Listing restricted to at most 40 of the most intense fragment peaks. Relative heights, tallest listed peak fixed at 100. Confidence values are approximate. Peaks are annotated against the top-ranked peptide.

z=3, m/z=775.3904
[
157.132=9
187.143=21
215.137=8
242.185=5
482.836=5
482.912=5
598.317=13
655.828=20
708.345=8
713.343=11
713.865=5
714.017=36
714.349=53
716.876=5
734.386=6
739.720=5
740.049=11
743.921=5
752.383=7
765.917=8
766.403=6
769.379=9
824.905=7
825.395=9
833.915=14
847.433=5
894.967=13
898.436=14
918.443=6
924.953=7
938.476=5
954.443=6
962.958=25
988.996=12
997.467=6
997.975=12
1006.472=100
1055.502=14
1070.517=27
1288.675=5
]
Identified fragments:
mz,ion
598.317,y9++
655.828,y10++ +D
713.343,y11++ +D
833.915,y13++ +QL
898.436,y14++ +E
962.958,y15++ +E
1006.472,y16++ +S
1070.517,y17++ +K
714.017,y17+++
824.905,y13-H2O++
825.395,y13-NH3++
954.443,y15-NH3++
157.132,a2
769.379,parent-H2O+++
242.185,internal LK
714.349,y17+++ isotope
First choice: ALKSEEQLDDNLRYELMTR
Chance of being right: 90%
Precursor mass error: +0.7 ppm
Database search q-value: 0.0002
From protein: Phosphotransferase (ABID13_002155, A0A3E2V3K6)
Protein positions: 120-138
Protein's organism: Enterocloster citroniae
Observed mass: 2323.149 Da
Order taken from the database: A1-L2, Q7-L8, N11-R19

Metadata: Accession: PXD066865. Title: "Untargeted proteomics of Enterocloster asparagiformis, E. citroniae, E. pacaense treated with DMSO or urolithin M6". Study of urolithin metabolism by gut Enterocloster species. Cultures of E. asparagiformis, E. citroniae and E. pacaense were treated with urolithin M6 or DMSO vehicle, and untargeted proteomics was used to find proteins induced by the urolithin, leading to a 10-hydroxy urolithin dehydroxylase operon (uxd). Sample details: material: cell lysate; treatment: vehicle (DMSO); time: 4 h. Proteolysis was carried out with trypsin. Which instrument? Orbitrap Fusion.